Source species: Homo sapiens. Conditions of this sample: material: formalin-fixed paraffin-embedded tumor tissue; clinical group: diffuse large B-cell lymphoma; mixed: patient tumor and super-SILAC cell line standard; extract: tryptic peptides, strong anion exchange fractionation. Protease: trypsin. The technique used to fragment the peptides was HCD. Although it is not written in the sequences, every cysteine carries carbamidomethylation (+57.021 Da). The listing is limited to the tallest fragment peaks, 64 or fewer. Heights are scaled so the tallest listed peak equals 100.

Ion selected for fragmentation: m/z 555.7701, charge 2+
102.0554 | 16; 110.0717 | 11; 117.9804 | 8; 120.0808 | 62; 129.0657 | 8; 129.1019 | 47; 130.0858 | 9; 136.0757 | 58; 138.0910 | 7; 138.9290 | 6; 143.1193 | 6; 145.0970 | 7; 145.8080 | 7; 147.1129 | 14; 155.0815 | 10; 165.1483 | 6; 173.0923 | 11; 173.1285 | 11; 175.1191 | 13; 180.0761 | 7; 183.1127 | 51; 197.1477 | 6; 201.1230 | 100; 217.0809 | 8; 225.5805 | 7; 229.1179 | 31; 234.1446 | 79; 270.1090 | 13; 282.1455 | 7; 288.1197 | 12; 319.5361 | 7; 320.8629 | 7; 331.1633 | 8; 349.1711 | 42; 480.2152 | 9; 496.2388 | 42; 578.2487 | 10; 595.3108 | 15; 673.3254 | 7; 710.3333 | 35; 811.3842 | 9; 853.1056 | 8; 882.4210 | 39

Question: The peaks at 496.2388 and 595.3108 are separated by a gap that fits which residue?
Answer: Difference 99.0720, in line with valine (V) (residue mass 99.0684).

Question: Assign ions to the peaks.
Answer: y1+ +K 147.1129 | y2+ +S 234.1446 | y3+ +N[+0.9840] 349.1711 | y4+ +F 496.2388 | y5+ +V 595.3108 | y6+ +D 710.3333 | y7+ +T 811.3842 | y8+ +A 882.4210 | b2+ +EV 229.1179 | y1-H2O+ 129.1019 | y1-NH3+ 130.0858 | y3-H2O+ 331.1633 | b3-H2O+ 282.1455 | a1+ 102.0554 | a2+ 201.1230 | AT-CO internal 145.0970 | AT-H2O internal 155.0815 | AT internal 173.0923 | TD internal 217.0809 | ATD-H2O internal 270.1090 | ATD internal 288.1197 | immonium F 120.0808

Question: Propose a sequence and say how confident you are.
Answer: EVATDVFN[+0.9840]SK [firm]

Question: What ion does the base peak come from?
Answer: The peak at m/z 201.1230 is a2+: the first 2 residues (EV), charge 1+, minus CO.

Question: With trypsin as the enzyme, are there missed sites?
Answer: No, none.